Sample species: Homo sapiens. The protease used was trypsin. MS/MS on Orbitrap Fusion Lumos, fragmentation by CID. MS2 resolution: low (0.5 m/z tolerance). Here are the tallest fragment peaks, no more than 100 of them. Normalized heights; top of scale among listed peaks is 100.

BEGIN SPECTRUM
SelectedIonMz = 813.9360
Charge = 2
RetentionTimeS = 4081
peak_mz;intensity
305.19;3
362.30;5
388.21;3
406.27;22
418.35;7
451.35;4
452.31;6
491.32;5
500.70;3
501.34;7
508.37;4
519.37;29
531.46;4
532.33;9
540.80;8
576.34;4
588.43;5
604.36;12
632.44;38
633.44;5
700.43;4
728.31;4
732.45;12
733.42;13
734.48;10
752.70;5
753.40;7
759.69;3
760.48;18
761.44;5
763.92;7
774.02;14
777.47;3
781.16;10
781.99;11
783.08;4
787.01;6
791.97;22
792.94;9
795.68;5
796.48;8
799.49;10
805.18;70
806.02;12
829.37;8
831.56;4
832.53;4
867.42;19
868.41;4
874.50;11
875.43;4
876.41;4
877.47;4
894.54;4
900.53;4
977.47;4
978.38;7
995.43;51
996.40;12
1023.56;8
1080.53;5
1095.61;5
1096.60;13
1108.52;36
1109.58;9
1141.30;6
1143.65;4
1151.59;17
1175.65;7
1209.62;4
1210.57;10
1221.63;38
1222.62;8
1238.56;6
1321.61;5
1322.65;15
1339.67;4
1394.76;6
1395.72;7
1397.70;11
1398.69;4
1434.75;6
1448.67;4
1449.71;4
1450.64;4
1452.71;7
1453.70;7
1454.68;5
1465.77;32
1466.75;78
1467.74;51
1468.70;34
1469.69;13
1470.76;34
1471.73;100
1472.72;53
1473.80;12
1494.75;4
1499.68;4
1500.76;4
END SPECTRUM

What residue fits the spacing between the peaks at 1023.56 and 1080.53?
The gap amounts to 56.97; the matching residue is glycine (G) at residue mass 57.02.

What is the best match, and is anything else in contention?
(tmtpro)-TLIQNC(mmts)GASTIR 99%

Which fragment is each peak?
b1 406.27, a2 491.32, b2-H2O 501.34, b2 519.37, y6 604.36, b3 632.44, b3+i 633.44, a4 732.45, y7 753.40, b4 760.48, b4+i 761.44, p-H2O^2 805.18, y8 867.42, y8+i 868.41, b5 874.50, b5+i 875.43, y9-H2O 977.47, y9-NH3 978.38, y9 995.43, y9+i 996.40, b6 1023.56, b7 1080.53, y10 1108.52, y10+i 1109.58, b8 1151.59, y11 1221.63, y11+i 1222.62, b9 1238.56, b10-H2O 1321.61, b10-NH3 1322.65, b10 1339.67, b11-H2O 1434.75, b11 1452.71, b11+i 1453.70